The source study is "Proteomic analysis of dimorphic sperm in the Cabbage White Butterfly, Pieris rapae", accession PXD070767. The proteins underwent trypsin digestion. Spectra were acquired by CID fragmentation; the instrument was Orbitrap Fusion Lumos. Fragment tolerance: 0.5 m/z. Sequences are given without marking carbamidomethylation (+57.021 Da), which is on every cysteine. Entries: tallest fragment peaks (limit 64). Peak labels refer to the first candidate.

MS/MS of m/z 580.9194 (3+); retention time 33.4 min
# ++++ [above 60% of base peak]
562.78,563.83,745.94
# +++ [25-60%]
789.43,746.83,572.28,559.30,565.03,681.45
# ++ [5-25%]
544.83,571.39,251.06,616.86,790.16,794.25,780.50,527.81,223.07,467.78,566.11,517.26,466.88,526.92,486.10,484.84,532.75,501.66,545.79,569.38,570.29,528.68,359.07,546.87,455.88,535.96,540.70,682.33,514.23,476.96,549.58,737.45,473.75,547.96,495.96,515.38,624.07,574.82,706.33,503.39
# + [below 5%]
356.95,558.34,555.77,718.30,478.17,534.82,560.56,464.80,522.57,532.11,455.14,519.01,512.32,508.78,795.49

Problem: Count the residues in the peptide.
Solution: A total of 14 residues.

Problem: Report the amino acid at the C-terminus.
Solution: Lysine [K].

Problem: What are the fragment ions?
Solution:
y4: 517.26
y6 +SN: 718.30
y8++ +RQ: 501.66
y9++ +D: 559.30
y10++ +D: 616.86
y11++ +E: 681.45
y12++ +E: 745.94
y13++ +S: 789.43
y13+++: 526.92
b2 +YS: 251.06
b5 +EED: 624.07
b8++ +DRQ: 512.32
b9++ +S: 555.77
y13-H2O++: 780.50
a2: 223.07

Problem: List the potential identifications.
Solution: {"YSEEDDRQSNPCIK": "99%"}

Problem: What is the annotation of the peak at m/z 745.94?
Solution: The peak at m/z 745.94 is assigned to y12++, which represents the last 12 residues (EEDDRQSNPCIK), charge 2+.

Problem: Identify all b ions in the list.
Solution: b2, b5, b8 and b9.